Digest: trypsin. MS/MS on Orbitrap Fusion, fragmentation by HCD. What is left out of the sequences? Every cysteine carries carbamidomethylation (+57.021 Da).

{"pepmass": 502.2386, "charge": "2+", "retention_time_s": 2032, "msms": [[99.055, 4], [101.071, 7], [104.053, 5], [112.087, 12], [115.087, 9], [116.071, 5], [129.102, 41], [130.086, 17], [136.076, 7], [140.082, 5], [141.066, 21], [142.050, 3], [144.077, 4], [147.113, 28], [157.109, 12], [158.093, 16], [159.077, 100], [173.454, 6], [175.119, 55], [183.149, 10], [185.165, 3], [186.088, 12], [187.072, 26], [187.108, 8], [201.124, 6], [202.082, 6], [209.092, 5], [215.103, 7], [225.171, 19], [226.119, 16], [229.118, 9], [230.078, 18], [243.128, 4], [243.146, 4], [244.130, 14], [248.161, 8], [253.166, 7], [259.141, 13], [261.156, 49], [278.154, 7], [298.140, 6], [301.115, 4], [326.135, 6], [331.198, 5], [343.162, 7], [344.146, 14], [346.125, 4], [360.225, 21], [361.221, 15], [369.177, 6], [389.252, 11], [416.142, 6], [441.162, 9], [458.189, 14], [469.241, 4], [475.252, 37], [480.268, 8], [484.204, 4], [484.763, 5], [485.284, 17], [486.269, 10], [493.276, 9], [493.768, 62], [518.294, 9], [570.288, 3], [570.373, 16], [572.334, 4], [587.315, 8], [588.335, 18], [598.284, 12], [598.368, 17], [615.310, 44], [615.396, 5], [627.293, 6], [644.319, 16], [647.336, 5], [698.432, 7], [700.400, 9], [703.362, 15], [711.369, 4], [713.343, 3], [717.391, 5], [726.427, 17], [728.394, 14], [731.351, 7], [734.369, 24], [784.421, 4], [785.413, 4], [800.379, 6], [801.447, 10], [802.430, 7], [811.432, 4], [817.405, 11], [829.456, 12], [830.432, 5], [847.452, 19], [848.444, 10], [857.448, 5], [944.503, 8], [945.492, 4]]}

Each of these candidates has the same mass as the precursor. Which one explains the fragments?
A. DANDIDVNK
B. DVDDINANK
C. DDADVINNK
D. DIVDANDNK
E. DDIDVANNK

Choose A, DANDIDVNK.

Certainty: 99%
Ion assignments: [(147.113, "y1"), (261.156, "y2"), (360.225, "y3"), (475.252, "y4"), (588.335, "y5"), (703.362, "y6"), (817.405, "y7"), (187.072, "b2"), (301.115, "b3"), (416.142, "b4"), (129.102, "y1-H2O"), (130.086, "y1-NH3"), (243.146, "y2-H2O"), (244.130, "y2-NH3"), (800.379, "y7-NH3"), (159.077, "a2"), (343.162, "NDI internal"), (344.146, "DID internal"), (458.189, "NDID internal")]
Probably mixed in: RISEEITR, 2+, precursor 502.28. Ions: y1 175.119, y3 389.252, b4 486.269, y4 518.294, b5 615.310, y5 647.336, b6 728.394, y6 734.369, y7 847.452